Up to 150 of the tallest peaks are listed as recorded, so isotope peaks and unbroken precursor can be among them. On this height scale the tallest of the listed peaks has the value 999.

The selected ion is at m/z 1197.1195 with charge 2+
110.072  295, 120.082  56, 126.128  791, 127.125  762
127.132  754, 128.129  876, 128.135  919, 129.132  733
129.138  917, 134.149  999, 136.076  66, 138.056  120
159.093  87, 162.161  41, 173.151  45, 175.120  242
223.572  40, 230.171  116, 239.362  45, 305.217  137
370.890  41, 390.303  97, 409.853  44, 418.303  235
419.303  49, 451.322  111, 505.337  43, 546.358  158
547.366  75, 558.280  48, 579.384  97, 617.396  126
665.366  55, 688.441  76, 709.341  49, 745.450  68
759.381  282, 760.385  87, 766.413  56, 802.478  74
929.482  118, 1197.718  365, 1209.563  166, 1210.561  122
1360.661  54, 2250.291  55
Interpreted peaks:
reporter ion 134.149
reporter ion 128.135
reporter ion 129.138
reporter ion 128.129
reporter ion 126.128
reporter ion 127.125
reporter ion 127.132
reporter ion 129.132
y6 759.381
y1 175.120
b1 418.303
y10 1209.563
b2 546.358
whole tag 305.217
b3 617.396
y10 13C 1210.561
a1 390.303
y6 13C 760.385
b4 688.441
b2 13C 547.366
b6 802.478
b5 745.450
F immonium 120.082
b1 13C 419.303
Putative peptide: [TMTpro]-LQAAGGPLGDFSSEPLQMDR [90%]
Monoisotopic mass: 2392.2017 Da; Error: +9.5 ppm; Explained intensity: 82%; Neutral mass: 2392.224 Da; Order taken from the database: P7-D10, F11-E14, P15-D19

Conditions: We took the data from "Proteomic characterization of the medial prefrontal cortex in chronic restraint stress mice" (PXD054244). The sample analysed here came from Mus musculus. Conditions of this sample: material: medial prefrontal cortex. For digestion, trypsin was used. The experiment used Orbitrap Fusion Lumos as its mass spectrometer.